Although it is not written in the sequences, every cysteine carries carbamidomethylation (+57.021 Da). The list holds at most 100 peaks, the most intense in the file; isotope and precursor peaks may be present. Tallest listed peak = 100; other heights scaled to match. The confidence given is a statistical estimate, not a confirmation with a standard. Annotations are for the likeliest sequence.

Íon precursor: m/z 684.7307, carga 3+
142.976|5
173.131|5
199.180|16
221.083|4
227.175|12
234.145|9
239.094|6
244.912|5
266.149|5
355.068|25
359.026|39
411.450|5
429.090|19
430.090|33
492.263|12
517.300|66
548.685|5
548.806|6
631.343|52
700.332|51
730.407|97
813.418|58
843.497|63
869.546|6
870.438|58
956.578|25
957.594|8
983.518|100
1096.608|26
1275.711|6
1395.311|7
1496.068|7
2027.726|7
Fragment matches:
| m/z | ion |
|---|---|
| 234.145 | y2 |
| 517.300 | y5 |
| 631.343 | y6 |
| 730.407 | y7 |
| 843.497 | y8 |
| 956.578 | y9 |
| 870.438 | b8 |
| 983.518 | b9 |
| 492.263 | b9^2 |
| 1096.608 | b10 |
| 548.806 | b10^2 |
| 199.180 | internal LI-CO |
| 227.175 | internal LI |
| 700.332 | internal PKEDMV |
Best candidate: GLPKEDMVLILLVNPSVSK, fairly high, 90%
PTMs: none; Elemental formula: C93H162N22O27S; Precursor error: +0.1 ppm; Intensity explained: 70%; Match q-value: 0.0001; Species: Nitrososphaera viennensis; Order not shown by the fragments: G1-V8, P15-V17, S18-K19

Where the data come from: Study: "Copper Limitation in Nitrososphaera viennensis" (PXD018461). Organism of origin: Nitrososphaera viennensis EN76. Recorded for this sample: strain: EN76; material: cells; treatment: copper limitation (TETA chelator); time: 13 days; extract: TRIzol protein extract. Peptides were produced with trypsin as the protease. Instrument: Q Exactive Plus. Multiply charged fragments may be listed at their singly charged m/z, since the data were charge-deconvoluted.